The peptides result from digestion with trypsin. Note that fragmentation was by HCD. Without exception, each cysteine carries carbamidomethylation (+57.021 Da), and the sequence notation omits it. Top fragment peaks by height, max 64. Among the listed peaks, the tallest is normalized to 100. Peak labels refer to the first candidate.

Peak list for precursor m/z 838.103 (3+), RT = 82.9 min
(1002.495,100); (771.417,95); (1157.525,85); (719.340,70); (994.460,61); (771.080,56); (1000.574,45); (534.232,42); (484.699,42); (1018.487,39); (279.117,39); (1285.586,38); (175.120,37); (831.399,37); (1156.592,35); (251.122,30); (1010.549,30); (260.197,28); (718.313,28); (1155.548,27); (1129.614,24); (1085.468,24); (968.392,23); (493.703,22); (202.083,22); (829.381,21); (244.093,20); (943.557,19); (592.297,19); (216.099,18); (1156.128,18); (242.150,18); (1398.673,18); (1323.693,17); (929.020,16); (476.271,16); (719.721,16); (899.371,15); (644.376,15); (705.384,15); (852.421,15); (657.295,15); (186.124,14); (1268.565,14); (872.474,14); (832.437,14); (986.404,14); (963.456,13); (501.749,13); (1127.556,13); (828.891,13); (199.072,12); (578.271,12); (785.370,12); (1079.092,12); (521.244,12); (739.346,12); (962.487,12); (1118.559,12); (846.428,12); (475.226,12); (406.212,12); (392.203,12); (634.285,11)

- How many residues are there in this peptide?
  24 residues.

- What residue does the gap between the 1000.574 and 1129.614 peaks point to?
  Here the gap is 129.040, a match for glutamate (E) with its residue mass of 129.043.

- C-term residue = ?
  It is lysine (K).

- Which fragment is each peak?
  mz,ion
202.08,b2
260.20,y2
476.27,y4
771.08,y22+++
771.42,y22+++ isotope
832.44,prec-NH3+++
872.47,y17++
929.02,y18++
943.56,y9
962.49,b19++
963.46,b9
1000.57,y10
1010.55,y19++
1079.09,y20++
1118.56,b22-NH3++
1129.61,y11
1156.13,y22++
1323.69,y13

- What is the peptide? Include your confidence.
  SNPGHYLGHLIGHEGPGSLLSELK, firm
Probable second peptide in the scan: MFLQYYLNEQGDR (2+, m/z 838.89): y1 175.12, b2 279.12, b3 392.20, y4 475.23, y6 718.31, y7 831.40, y8 994.46, y9 1157.53, y10 1285.59, y11 1398.67